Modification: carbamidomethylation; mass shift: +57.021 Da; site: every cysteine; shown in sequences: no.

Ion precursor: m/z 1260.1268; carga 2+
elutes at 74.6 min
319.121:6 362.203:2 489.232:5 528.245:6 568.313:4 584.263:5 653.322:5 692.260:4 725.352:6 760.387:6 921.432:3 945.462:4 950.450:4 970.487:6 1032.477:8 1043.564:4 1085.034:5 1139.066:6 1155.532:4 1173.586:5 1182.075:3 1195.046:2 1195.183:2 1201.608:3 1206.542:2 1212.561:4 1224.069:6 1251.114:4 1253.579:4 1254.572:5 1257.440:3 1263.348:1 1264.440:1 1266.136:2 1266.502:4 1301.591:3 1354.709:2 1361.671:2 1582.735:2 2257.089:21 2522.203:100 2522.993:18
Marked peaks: 319.121 -> b4; 489.232 -> b6; 528.245 -> b7-H2O; 760.387 -> b9; 1251.114 -> precursor-H2O++; 1361.671 -> y12; 2257.089 -> b23
Peptide call: SSGSGLGTIPVSDTNDKGLDNIQML
Conf.: 0.60
Also possible: something unlisted [0.40]

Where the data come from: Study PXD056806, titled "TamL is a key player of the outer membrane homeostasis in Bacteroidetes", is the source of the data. Material from Flavobacterium johnsoniae was analysed. The sample: medium: CYE medium. Proteins were digested with trypsin. Source instrument: timsTOF Pro.